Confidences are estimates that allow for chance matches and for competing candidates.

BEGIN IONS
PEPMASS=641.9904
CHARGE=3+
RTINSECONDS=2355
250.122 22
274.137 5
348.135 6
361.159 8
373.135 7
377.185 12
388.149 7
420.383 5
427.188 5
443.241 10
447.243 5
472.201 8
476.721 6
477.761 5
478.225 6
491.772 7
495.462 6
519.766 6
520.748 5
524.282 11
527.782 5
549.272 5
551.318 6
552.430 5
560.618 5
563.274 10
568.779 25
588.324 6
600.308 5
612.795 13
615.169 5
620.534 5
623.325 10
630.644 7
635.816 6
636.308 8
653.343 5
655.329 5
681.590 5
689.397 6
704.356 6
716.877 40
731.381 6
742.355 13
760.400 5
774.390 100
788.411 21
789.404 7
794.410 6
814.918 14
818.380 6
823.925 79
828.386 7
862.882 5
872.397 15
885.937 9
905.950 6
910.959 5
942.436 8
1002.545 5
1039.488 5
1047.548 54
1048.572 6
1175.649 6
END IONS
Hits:
#1 NYVDGAEKPGVNEQLYK: secure
Modifications: none
Chemical formula: C85H130N22O29
Protein: Dedicator of cytokinesis protein 1 (DOCK1, Q14185)
Location: 721-737
Ion assignments: y14++ = 774.39, y15++ = 823.93, y9 = 1047.55, y13++ = 716.88, a2 = 250.12, y15-H2O++ = 814.92, b14-H2O++ = 742.36, b3 = 377.19, y9++ = 524.28, precursor-NH3+++ = 636.31, internal DGAE = 373.14, y10++ = 588.32, y10 = 1175.65, y6 = 794.41, y4 = 551.32, y7++ = 447.24

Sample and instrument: Material from Homo sapiens was analysed. The sample: material: cerebral cortex; clinical group: chronic traumatic encephalopathy; extract: sarkosyl-insoluble fraction. The protease here was trypsin. Mass spectrometer used: timsTOF Pro.